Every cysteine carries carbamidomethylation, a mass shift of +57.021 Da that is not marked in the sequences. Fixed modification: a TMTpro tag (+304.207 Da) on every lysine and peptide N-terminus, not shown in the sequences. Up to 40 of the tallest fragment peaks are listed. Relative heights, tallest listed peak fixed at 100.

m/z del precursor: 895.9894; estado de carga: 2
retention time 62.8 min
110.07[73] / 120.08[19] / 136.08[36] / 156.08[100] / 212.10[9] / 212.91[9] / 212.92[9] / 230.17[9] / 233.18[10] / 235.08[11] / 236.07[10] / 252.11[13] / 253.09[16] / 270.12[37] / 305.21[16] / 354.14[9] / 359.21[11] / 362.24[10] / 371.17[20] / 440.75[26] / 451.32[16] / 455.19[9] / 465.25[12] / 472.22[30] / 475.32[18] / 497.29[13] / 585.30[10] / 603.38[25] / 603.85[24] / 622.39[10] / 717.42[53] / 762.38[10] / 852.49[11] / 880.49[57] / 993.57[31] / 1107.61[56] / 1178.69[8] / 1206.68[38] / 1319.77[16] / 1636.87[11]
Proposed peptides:
  GLQNYLNVITTNH | 0.99
Monoisotopic mass: 1789.9647 Da
Bonds covered: 12 of 12
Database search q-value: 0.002
Order not shown by the fragments: none
Matched peaks: 110.07 immonium H | 136.08 immonium Y | 156.08 y1 | 252.11 y2-H2O | 253.09 y2-NH3 | 270.12 y2 | 305.21 whole tag | 354.14 y3-NH3 | 362.24 b1 | 371.17 y3 | 455.19 y4-NH3 | 472.22 y4 | 475.32 b2 | 585.30 y5 | 603.38 b3 | 717.42 b4 | 852.49 a5 | 880.49 b5 | 993.57 b6 | 1107.61 b7 | 1178.69 a8 | 1206.68 b8 | 1319.77 b9

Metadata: Species sampled: Homo sapiens. Experimental condition: material: cells; health: childhood B cell precursor acute lymphoblastic leukemia; extract: soluble protein after heat treatment; fraction: 55. Protease used: trypsin. For these measurements the instrument was Q Exactive HF and fragmentation was done by HCD.